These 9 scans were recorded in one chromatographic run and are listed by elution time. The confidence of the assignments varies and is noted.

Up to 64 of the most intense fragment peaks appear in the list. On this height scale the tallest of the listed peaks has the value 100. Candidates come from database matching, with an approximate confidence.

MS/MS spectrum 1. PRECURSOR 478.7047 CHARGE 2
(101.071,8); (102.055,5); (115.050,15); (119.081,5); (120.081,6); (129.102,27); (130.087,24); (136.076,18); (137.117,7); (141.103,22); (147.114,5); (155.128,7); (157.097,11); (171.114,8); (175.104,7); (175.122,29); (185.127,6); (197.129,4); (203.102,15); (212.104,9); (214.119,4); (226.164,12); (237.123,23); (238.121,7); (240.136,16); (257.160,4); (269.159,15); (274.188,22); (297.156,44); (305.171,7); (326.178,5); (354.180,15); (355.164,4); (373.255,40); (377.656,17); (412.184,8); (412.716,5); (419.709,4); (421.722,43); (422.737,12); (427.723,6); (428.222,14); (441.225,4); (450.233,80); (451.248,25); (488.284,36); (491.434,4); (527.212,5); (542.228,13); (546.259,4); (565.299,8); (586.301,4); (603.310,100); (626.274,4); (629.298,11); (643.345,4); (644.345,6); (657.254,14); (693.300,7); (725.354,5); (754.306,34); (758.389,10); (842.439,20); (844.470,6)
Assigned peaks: 185.13 is y1 +R[+10.0083]; 542.23 is y3 +C[+125.0477]E; 657.25 is y4 +D; 754.31 is y5 +P; 377.66 is y5^2; 203.10 is b2 +TT; 102.06 is imm(E)
Peptide: TTPDC[+125.0477]ER[+10.0083]
Posterior probability: 0.60

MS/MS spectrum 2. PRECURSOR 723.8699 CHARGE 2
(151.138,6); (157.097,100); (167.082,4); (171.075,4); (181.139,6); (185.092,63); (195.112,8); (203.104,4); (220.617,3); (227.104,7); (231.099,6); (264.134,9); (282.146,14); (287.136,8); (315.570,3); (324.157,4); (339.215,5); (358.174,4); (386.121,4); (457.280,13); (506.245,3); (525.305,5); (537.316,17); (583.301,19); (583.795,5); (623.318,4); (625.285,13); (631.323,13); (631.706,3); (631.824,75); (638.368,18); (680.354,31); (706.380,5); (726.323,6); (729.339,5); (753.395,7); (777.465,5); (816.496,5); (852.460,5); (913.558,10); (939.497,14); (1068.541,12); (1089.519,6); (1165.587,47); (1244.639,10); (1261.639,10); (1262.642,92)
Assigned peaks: 151.14 is y1 +K[Label:2H(4)]; 339.22 is y3 +ST; 537.32 is y5 +PT; 638.37 is y6 +T; 753.40 is y7 +D; 852.46 is y8 +V; 939.50 is y9 +S; 1068.54 is y10 +E; 1165.59 is y11 +P; 583.30 is y11^2; 1262.64 is y12 +P; 631.82 is y12^2; 680.35 is y13^2 +P; 185.09 is b2 +SP; 282.15 is b3 +P; 1244.64 is y12-H2O; 623.32 is y12-NH3^2; 167.08 is b2-H2O; 264.13 is b3-H2O; 157.10 is a2; 195.11 is internal PP; 227.10 is internal PE; 324.16 is internal PPE; 625.29 is internal PPESVD
Peptide: SPPPESVDTPTSTK[Label:2H(4)]
Posterior probability: 0.99
Bond coverage: 11 of 13 | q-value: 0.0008 | Protein: Proliferation marker protein Ki-67 (MKI67, P46013) | Protein's organism: Homo sapiens

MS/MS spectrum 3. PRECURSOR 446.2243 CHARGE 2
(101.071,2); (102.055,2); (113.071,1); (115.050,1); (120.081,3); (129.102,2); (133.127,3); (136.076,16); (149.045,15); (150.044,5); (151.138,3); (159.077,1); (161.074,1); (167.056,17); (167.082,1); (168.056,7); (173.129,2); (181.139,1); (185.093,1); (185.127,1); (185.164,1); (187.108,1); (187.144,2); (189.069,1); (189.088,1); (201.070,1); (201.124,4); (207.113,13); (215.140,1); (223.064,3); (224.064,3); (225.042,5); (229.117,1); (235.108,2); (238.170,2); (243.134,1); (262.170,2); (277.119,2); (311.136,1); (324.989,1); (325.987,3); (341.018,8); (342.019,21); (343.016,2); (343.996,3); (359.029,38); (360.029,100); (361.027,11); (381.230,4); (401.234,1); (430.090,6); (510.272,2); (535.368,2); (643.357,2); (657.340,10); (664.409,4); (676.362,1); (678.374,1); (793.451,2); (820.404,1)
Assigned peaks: 151.14 is y1 +K[Label:2H(4)]; 381.23 is y3 +TE; 510.27 is y4 +E; 657.34 is y5 +F; 820.40 is y6 +Y; 235.11 is b2 +AY; 133.13 is y1-H2O; 262.17 is y2-H2O; 207.11 is a2; 102.06 is imm(E); 120.08 is imm(F); 136.08 is imm(Y)
Peptide: AYFETEK[Label:2H(4)]
Posterior probability: 0.85
Bond coverage: 5 of 6 | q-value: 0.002 | Protein: Eukaryotic peptide chain release factor GTP-binding subunit ERF3A (GSPT1, P15170) | Protein's organism: Homo sapiens

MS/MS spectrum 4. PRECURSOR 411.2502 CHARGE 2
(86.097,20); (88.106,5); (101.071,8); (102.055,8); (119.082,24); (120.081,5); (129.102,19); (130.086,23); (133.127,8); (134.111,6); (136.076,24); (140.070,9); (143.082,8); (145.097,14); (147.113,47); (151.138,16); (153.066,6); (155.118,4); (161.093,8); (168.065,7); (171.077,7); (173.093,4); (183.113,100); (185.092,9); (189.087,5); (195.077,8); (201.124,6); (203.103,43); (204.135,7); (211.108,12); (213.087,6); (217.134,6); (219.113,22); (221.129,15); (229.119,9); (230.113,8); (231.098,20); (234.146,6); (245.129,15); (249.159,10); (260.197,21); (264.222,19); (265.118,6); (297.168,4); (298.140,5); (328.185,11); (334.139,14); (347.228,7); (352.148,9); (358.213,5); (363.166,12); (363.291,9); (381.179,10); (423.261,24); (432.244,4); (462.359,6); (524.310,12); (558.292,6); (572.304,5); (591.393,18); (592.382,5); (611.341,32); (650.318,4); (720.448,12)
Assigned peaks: 151.14 is y1 +K[Label:2H(4)]; 264.22 is y2 +L; 363.29 is y3 +V; 462.36 is y4 +V; 720.45 is y6 +EE; 231.10 is b2 +TE; 133.13 is y1-H2O; 134.11 is y1-NH3; 213.09 is b2-H2O; 203.10 is a2; 328.19 is internal EVV; 86.10 is imm(L/I); 102.06 is imm(E)
Peptide: TEEVVLK[Label:2H(4)]
Posterior probability: 0.95
Bond coverage: 6 of 6 | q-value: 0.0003

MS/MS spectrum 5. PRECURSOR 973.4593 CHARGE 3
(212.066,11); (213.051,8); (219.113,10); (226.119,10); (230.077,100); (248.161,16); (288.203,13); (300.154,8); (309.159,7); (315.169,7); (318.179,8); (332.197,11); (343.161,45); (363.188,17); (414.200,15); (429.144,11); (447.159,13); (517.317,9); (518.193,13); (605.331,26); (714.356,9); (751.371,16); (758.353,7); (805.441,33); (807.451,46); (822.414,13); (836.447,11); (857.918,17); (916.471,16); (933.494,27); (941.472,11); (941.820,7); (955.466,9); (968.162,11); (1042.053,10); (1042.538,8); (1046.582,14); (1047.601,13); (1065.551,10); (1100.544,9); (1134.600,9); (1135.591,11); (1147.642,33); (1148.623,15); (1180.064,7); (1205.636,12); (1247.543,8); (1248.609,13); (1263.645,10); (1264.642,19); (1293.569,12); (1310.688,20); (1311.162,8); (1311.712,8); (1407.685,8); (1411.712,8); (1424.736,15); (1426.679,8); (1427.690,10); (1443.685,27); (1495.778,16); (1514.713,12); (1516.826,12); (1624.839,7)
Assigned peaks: 248.16 is y2 +TK; 363.19 is y3 +D; 605.33 is y4 +K[GG]; 805.44 is y6 +SL; 933.49 is y7 +Q; 1046.58 is y8 +I; 1147.64 is y9 +T; 1310.69 is y10 +Y; 1424.74 is y11 +N; 1495.78 is y12 +A; 230.08 is b2 +DN; 343.16 is b3 +L; 414.20 is b4 +A; 916.47 is y7-NH3; 212.07 is b2-H2O; 213.05 is b2-NH3; 315.17 is a3
Peptide: DNLAQQSFNM[Oxidation]EQANYTIQSLK[GG]DTK selected as M+1
Posterior probability: 0.65
Alternatives: DNLAQQSFN[Deamidated]M[Oxidation]EQANYTIQSLK[GG]DTK [0.20]
Protein: Charged multivesicular body protein 5 (CHMP5, Q9NZZ3) | Protein's organism: Homo sapiens

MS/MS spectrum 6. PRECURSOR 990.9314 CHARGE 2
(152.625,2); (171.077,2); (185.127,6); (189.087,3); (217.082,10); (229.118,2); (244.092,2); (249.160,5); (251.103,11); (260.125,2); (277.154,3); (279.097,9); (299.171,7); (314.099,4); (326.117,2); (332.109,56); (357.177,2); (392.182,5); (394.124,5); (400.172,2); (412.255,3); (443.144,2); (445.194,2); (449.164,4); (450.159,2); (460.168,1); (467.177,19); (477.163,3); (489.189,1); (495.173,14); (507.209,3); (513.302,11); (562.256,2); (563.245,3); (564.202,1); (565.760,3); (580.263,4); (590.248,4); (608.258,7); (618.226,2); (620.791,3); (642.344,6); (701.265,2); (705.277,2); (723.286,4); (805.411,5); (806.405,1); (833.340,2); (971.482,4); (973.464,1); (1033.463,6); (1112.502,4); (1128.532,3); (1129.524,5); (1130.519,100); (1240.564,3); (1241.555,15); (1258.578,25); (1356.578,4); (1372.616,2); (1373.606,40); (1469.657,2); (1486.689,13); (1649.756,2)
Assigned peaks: 185.13 is y1 +R[+10.0083]; 299.17 is y2 +N; 412.26 is y3 +I; 513.30 is y4 +T; 642.34 is y5 +E; 805.41 is y6 +Y; 1033.46 is y7 +C[+125.0477]; 1130.52 is y8 +P; 565.76 is y8^2; 1258.58 is y9 +Q; 1373.61 is y10 +D; 1486.69 is y11 +L; 1649.76 is y12 +Y; 217.08 is b2 +TD; 332.11 is b3 +D; 495.17 is b4 +Y; 608.26 is b5 +L; 723.29 is b6 +D; 1112.50 is y8-H2O; 1240.56 is y9-H2O; 1241.56 is y9-NH3; 620.79 is y9-H2O^2; 1356.58 is y10-NH3; 1469.66 is y11-NH3; 314.10 is b3-H2O; 477.16 is b4-H2O; 590.25 is b5-H2O; 705.28 is b6-H2O; 833.34 is b7-H2O; 189.09 is a2; 467.18 is a4; 580.26 is a5; 229.12 is internal LD; 244.09 is internal DQ; 249.16 is internal YL-CO; 251.10 is internal DY-CO; 277.15 is internal YL; 279.10 is internal DY; 326.12 is internal PC[+125.0477]; 357.18 is internal LDQ; 392.18 is internal DYL; 394.12 is internal DDY; 507.21 is internal DDYL; 618.23 is internal PC[+125.0477]YE
Peptide: TDDYLDQPC[+125.0477]YETINR[+10.0083]
Posterior probability: 0.90
Protein: Rab GDP dissociation inhibitor beta (GDI2, P50395) | Protein's organism: Homo sapiens

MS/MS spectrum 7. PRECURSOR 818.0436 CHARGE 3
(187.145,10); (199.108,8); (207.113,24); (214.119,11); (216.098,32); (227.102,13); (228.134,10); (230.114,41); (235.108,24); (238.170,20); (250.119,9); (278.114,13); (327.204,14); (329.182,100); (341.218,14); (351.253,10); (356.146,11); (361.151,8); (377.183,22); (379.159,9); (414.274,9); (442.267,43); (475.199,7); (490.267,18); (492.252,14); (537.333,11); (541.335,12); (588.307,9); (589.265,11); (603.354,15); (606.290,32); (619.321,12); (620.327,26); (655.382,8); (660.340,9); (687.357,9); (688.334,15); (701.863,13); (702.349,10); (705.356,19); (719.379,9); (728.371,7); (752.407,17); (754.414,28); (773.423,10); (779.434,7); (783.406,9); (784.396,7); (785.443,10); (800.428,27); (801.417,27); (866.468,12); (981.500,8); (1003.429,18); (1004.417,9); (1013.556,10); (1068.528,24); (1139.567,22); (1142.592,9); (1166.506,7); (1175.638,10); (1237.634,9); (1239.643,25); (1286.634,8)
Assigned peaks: 238.17 is y2 +SK[Label:2H(4)]; 351.25 is y3 +L; 537.33 is y4 +W; 779.43 is y6 +NQ; 866.47 is y7 +S; 981.50 is y8 +D; 1068.53 is y9 +S; 1139.57 is y10 +A; 1286.63 is y11 +F; 230.11 is b2 +TQ; 329.18 is b3 +V; 442.27 is b4 +I; 1003.43 is b9; 414.27 is a4; 341.22 is internal QVI
Peptide: TQVIDDESDYFASDSNQWLSK[Label:2H(4)]
Posterior probability: 0.99
Bond coverage: 13 of 20 | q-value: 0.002 | Protein: Activating signal cointegrator 1 (TRIP4, Q15650) | Protein's organism: Homo sapiens

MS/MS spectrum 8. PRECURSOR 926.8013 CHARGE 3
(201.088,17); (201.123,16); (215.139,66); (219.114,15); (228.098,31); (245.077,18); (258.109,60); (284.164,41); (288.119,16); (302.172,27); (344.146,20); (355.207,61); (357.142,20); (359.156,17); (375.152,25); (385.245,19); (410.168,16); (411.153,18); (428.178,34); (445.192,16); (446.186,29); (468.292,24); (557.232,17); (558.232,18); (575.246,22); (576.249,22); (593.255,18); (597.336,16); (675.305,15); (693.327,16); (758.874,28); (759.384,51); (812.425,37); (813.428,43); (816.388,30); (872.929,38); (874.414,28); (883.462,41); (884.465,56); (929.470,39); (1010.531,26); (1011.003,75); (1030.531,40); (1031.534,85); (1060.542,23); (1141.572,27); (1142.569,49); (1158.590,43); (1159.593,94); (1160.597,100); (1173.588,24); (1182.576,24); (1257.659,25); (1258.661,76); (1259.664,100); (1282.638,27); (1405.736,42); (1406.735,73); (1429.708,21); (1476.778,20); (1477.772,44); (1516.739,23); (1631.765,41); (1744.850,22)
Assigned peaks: 385.25 is y3 +VTR[Label:13C(6)15N(4)]; 759.38 is y7; 874.41 is y8 +D; 1010.53 is y9 +K[Label:13C(6)15N(2)]; 1173.59 is y10 +Y; 1429.71 is y13 +GAQ; 1516.74 is y14 +S; 758.87 is y14^2; 1631.77 is y15 +D; 816.39 is y15^2; 1744.85 is y16 +I; 872.93 is y16^2; 929.47 is y17^2 +L; 1011.00 is y18^2 +Y; 1060.54 is y19^2 +V; 1182.58 is y21^2 +DE; 1282.64 is y23^2 +SL; 215.14 is b2 +TL; 302.17 is b3 +S; 284.16 is b3-H2O; 344.15 is internal DEV; 375.15 is internal DGTT; 445.19 is internal SLDE
Peptide: TLSLDEVYLIDSGAQYK[Label:13C(6)15N(2)]DGTTDVTR[Label:13C(6)15N(4)]
Posterior probability: 0.99
Bond coverage: 15 of 24 | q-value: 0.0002 | Protein: Xaa-Pro aminopeptidase 1 (XPNPEP1, Q9NQW7) | Protein's organism: Homo sapiens

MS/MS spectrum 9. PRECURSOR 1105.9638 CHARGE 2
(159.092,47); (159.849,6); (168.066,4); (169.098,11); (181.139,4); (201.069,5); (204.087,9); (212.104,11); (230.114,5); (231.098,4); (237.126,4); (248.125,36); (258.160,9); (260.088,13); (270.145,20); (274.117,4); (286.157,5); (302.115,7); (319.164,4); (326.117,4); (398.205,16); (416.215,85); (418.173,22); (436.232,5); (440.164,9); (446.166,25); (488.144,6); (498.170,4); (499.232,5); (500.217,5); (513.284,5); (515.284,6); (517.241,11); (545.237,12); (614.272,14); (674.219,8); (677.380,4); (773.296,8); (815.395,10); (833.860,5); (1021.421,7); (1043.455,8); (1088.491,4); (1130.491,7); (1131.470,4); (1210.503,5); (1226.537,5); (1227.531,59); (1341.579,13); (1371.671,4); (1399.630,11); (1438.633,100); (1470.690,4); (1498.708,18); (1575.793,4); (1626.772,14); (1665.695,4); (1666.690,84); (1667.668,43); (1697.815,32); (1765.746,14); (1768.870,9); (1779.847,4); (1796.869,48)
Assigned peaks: 181.14 is y1 +R[+6.0201]; 513.28 is y4 +NFA; 815.40 is y7 +GNM; 1043.46 is y8 +C[+125.0477]; 1130.49 is y9 +S; 1227.53 is y10 +P; 614.27 is y10^2; 1341.58 is y11 +N; 1438.63 is y12 +P; 1666.69 is y13 +C[+125.0477]; 833.86 is y13^2; 1765.75 is y14 +V; 260.09 is b3 +SGD; 446.17 is b4 +W; 545.24 is b5 +V; 773.30 is b6 +C[+125.0477]; 1210.50 is y10-NH3; 418.17 is a4; 517.24 is a5; 212.10 is internal PN; 258.16 is internal WV-CO; 274.12 is internal DW-CO; 286.16 is internal WV; 302.12 is internal DW; 326.12 is internal C[+125.0477]P; 440.16 is internal C[+125.0477]PN; 159.09 is imm(W)
Peptide: SGDWVC[+125.0477]PNPSC[+125.0477]GNMNFAR[+6.0201]
Posterior probability: 0.90
Protein: TATA-binding protein-associated factor 2N (TAF15, Q92804) | Protein's organism: Homo sapiens

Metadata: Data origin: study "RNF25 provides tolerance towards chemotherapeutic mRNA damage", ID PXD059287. Biological source: Homo sapiens. The study asks how cells tolerate RNA damage caused by the chemotherapeutic nucleoside analogue azacytidine, and identifies RNF25 as a resistance factor and GCN1/GCN2 as mediators of the integrated stress response. Triple-SILAC-labelled HAP1 cells of different genotypes (control AAVS, RNF25, GCN1 or GCN2 knockout) were treated with cytidine or azacytidine for 4 hours. Labels were pooled, and ubiquitylome (diGly) and phosphoproteome enrichments were analysed. Experimental condition: strain: HAP1; material: cells; dose: 5 µM; time: 4 hours; extract: diGly (ubiquitin remnant) peptide enrichment. Proteolytic enzyme: trypsin. Measured on Q Exactive Plus (HCD).